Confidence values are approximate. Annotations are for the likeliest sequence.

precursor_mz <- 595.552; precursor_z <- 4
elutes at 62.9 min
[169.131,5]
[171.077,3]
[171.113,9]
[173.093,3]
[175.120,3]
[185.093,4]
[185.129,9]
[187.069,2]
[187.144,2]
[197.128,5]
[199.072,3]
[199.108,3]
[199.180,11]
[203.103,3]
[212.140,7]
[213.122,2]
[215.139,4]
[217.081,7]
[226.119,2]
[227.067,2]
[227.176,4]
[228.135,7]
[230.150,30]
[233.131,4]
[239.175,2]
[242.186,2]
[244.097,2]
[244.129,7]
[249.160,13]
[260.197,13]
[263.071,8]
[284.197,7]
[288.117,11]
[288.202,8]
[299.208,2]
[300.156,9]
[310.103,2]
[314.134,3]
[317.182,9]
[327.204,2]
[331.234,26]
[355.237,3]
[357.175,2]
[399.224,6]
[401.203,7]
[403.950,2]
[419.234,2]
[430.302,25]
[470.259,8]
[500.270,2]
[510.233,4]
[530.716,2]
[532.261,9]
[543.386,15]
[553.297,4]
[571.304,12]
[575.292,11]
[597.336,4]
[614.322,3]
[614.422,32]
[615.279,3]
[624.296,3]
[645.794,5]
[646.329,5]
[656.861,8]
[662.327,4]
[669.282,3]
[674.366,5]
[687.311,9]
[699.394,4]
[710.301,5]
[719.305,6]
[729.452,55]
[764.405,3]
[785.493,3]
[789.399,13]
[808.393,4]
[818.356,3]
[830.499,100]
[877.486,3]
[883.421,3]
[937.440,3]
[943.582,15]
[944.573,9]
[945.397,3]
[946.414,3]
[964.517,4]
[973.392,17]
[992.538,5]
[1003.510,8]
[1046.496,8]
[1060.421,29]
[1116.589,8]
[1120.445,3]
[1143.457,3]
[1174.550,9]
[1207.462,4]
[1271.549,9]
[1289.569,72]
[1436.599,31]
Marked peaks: 171.113 [VA internal]; 185.093 [SP internal]; 185.129 [AI internal]; 187.069 [DA internal]; 187.144 [IT-CO internal]; 197.128 [IT-H2O internal]; 199.072 [TD-H2O internal]; 199.108 [b4-NH3²⁺]; 212.140 [b2-H2O]; 213.122 [b2-NH3]; 215.139 [IT internal]; 217.081 [TD internal]; 230.150 [b2]; 242.186 [y2-H2O]; 260.197 [y2]; 263.071 [DM(ox) internal]; 284.197 [AIV internal]; 288.117 [TDA internal]; 300.156 [b3-NH3]; 317.182 [b3]; 331.234 [y3]; 355.237 [AIVA internal]; 399.224 [DAIV internal]; 401.203 [ITDA internal]; 430.302 [y4]; 543.386 [y5]; 614.422 [y6]; 710.301 [b13-NH3²⁺]; 729.452 [y7]; 830.499 [y8]; 883.421 [b9]; 943.582 [y9]; 1046.496 [b10]; 1174.550 [b11]; 1289.569 [b12]; 1436.599 [b13]
Call: TKSPSTHGSYQDM(ox)ITDAIVALK (confident)
Mods: oxidation on M13
Calculated monoisotopic mass: 2378.1788 Da
Bond coverage: 14 of 21
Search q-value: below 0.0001
Taxon: Sordaria macrospora

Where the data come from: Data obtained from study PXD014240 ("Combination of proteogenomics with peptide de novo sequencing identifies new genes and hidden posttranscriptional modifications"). The sample was sourced from Sordaria macrospora. Sample details: strain: R19027 (wild type); genotype: wild type; genome: PRJNA391581; material: mycelium; time: 7 days; medium: BMM liquid medium; method: trypsin digestion, pH 8. Protease: trypsin.